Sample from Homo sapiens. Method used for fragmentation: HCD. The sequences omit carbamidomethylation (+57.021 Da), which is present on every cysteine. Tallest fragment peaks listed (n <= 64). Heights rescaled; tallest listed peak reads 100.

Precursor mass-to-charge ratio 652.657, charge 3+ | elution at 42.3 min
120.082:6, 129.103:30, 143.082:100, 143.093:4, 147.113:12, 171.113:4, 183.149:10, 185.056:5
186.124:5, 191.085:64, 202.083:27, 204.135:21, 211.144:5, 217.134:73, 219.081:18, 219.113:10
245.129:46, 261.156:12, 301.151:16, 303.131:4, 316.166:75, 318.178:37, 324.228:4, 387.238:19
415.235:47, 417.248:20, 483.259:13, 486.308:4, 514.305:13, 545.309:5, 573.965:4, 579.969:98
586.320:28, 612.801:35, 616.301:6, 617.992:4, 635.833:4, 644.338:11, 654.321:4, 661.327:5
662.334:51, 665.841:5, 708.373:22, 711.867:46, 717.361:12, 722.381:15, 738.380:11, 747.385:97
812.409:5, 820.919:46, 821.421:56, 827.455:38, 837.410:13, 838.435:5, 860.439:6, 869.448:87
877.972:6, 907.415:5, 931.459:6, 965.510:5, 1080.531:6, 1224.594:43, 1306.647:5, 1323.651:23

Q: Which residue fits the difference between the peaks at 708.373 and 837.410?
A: A gap of 129.037 fits glutamate (E), residue mass 129.043.

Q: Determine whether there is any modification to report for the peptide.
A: No reportable modification.

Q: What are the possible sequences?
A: {"SMPFAVVGSDKEYQVNGK": "near certain"}

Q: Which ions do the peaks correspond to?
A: 120.082 [imm(F)] | 129.103 [y1-H2O] | 147.113 [y1] | 171.113 [AV internal] | 186.124 [y2-H2O] | 191.085 [a2] | 204.135 [y2] | 217.134 [PF-CO internal] | 219.081 [b2] | 219.113 [FA internal] | 245.129 [PF internal] | 301.151 [y3-NH3] | 316.166 [PFA internal] | 318.178 [y3] | 415.235 [PFAV internal] | 417.248 [y4] | 483.259 [y8++] | 514.305 [PFAVV internal] | 545.309 [y5] | 579.969 [y16+++] | 612.801 [y11++] | 662.334 [y12++] | 708.373 [y6] | 711.867 [y13++] | 738.380 [y14-H2O++] | 747.385 [y14++] | 812.409 [y15-NH3++] | 820.919 [y15++] | 821.421 [y15++ 13C] | 837.410 [y7] | 860.439 [y16-H2O++] | 869.448 [y16++] | 965.510 [y8] | 1080.531 [y9] | 1224.594 [y11] | 1306.647 [y12-NH3] | 1323.651 [y12]